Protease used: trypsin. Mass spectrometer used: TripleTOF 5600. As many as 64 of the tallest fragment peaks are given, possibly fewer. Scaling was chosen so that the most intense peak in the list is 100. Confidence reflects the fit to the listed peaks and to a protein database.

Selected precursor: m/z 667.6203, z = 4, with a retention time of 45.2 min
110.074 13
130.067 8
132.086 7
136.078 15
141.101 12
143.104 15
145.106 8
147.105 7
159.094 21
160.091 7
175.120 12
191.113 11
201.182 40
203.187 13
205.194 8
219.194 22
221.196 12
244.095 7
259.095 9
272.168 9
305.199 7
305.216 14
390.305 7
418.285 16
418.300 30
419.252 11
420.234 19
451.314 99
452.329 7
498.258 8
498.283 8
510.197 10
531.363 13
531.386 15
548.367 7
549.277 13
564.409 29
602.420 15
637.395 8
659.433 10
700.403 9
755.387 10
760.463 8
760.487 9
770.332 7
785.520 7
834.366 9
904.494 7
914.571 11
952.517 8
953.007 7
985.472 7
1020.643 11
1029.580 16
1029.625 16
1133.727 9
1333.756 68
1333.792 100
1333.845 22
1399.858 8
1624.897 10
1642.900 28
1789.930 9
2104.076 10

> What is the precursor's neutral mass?
From (m/z − 1.00728) × 4 we get 2666.452 Da.

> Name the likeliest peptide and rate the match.
[iTRAQ8plex]-LIAGTIFLHEQDFNEALK[iTRAQ8plex]
Reliability: 99%
Other contenders: none in contention

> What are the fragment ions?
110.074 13 Imm-H
130.067 8 ?
132.086 7 ?
136.078 15 ?
141.101 12 ?
143.104 15 ?
145.106 8 ?
147.105 7 ?
159.094 21 ?
160.091 7 ?
175.120 12 ?
191.113 11 ?
201.182 40 ?
203.187 13 ?
205.194 8 ?
219.194 22 ?
221.196 12 ?
244.095 7 ?
259.095 9 ?
272.168 9 ?
305.199 7 ?
305.216 14 intact tag
390.305 7 a1
418.285 16 ?
418.300 30 b1
419.252 11 ?
420.234 19 ?
451.314 99 y1
452.329 7 ?
498.258 8 ?
498.283 8 ?
510.197 10 int. HEQD
531.363 13 ?
531.386 15 b2
548.367 7 ?
549.277 13 ?
564.409 29 y2
602.420 15 b3
637.395 8 ?
659.433 10 b4
700.403 9 b10^2+
755.387 10 ?
760.463 8 ?
760.487 9 b5
770.332 7 ?
785.520 7 ?
834.366 9 ?
904.494 7 ?
914.571 11 ?
952.517 8 b14^2+
953.007 7 ?
985.472 7 ?
1020.643 11 b7
1029.580 16 ?
1029.625 16 ?
1133.727 9 b8
1333.756 68 ?
1333.792 100 ?
1333.845 22 ?
1399.858 8 ?
1624.897 10 b12-H2O
1642.900 28 b12
1789.930 9 ?
2104.076 10 b16

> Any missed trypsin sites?
No, none.

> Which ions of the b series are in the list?
b1, b2, b3, b4, b5, b7, b8, b10, b12, b14 and b16.

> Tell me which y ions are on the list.
y1 and y2.